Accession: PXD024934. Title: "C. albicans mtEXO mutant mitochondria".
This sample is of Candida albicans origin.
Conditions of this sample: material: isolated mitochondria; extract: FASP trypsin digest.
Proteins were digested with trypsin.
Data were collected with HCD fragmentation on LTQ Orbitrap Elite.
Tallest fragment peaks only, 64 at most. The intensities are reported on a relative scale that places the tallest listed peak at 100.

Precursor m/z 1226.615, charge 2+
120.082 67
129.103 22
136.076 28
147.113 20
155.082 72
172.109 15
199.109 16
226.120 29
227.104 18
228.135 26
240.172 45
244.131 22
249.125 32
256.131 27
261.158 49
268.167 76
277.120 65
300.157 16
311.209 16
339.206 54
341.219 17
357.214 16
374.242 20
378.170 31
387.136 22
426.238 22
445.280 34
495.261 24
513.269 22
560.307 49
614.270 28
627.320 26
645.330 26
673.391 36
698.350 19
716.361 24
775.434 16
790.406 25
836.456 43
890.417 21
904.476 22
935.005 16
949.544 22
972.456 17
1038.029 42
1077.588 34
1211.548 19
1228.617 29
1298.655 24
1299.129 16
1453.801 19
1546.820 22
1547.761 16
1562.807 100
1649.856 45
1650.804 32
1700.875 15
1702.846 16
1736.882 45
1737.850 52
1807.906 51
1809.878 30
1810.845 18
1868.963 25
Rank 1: FETPGIASSPEC[Carbamidomethyl]VQLYIDALNK
Estimated confidence: 0.99
Alternatives: none
PTMs: carbamidomethylation on C12; Elemental formula: C109H170N26O36S; Explained intensity: 70%; Backbone bonds with an ion: 15 of 21; Source protein: I-AAA protease (YME1, A0A1D8PME0); Measured neutral mass: 2451.215 Da; Order not shown by the fragments: F1-E2, P4-I6, P10-V13
Annotated peaks: y(13)+ at 1562.807, int(PGI) at 268.167, int(PG) at 155.082, Imm-F at 120.082, b(2)+ at 277.120, int(PGIA) at 339.206, y(16)+ at 1807.906, y(5)+ at 560.307, y(2)+ at 261.158, y(14)+ at 1649.856, y(15)+ at 1736.882, y(7)+ at 836.456, y(19)++ at 1038.029, y(6)+ at 673.391, y(4)+ at 445.280, y(9)+ at 1077.588, a(2)+ at 249.125, b(3)+ at 378.170, Imm-Y at 136.076, int(TPG) at 256.131, b(6)-H2O+ at 627.320, b(6)+ at 645.330, int(VQ) at 228.135, b(7)+ at 716.361, int(PEC[Carbamidomethyl]) at 387.136, y(1)-H2O+ at 129.103, y(8)+ at 949.544, int(PGIASS) at 513.269, int(PGIAS) at 426.238, y(2)-NH3+ at 244.131, b(9)+ at 890.417, y(1)+ at 147.113, y(3)+ at 374.242, b(7)-H2O+ at 698.350, int(PE) at 227.104, int(VQL) at 341.219, y(3)-NH3+ at 357.214, int(IDA) at 300.157, int(TP) at 199.109